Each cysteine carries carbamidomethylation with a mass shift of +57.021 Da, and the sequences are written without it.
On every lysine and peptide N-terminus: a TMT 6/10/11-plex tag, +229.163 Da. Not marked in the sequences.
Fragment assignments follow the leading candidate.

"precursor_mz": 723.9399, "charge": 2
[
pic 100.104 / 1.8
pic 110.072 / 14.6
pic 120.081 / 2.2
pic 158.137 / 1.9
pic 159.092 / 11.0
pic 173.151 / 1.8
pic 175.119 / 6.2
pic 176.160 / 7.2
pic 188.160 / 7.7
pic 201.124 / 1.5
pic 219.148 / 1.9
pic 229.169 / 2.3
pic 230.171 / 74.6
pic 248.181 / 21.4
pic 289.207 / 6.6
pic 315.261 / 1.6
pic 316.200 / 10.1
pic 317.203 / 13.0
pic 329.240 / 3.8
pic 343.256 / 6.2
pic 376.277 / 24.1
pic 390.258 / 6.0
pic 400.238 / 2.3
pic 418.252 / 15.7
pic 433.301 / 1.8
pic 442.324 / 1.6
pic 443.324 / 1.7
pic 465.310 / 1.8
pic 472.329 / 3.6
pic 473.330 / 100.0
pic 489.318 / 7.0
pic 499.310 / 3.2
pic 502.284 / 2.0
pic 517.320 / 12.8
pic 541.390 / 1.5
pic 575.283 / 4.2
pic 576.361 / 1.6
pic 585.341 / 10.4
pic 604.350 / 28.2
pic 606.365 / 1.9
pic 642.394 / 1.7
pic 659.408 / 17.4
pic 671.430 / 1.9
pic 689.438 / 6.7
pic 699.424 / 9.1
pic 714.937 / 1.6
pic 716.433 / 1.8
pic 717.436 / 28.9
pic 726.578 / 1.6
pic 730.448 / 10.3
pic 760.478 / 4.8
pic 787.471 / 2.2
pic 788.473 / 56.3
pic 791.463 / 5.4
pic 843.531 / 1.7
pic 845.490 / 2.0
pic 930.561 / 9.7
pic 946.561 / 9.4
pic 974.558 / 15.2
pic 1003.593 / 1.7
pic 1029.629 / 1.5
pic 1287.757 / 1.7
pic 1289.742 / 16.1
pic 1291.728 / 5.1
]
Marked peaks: [(376.28, "y1"), (473.33, "y2"), (659.41, "y3"), (730.45, "y4"), (843.53, "y5"), (930.56, "y6"), (1029.63, "y7"), (317.20, "b1"), (418.25, "b2"), (517.32, "b3"), (604.35, "b4"), (717.44, "b5"), (788.47, "b6"), (974.56, "b7"), (400.24, "b2-H2O"), (499.31, "b3-H2O"), (699.42, "b5-H2O"), (289.21, "a1"), (390.26, "a2"), (576.36, "a4"), (689.44, "a5"), (760.48, "a6"), (946.56, "a7"), (714.94, "precursor-H2O 2+"), (201.12, "TV internal"), (159.09, "W immonium"), (230.17, "cleaved tag")]
Best candidate: STVSLAWPK (99%)
Formula: C62[13C]8H113N13[15N]2O17
Error: +0.3 ppm
Intensity explained: 74%
Cleavages seen: 8 of 8
Protein match: Titin (TTN, Q8WZ42)
Taxon: Homo sapiens
Observed mass: 1445.865 Da
Order taken from the database: none

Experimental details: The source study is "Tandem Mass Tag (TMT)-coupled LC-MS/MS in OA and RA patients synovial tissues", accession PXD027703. Sampled organism(s): Homo sapiens. Conditions of this sample: run type: fraction series; material: synovial tissue; mixed groups: rheumatoid arthritis pools and osteoarthritis pools; extract: high pH reversed-phase peptide fraction. Digestion was done with trypsin. Measured on Q Exactive (HCD).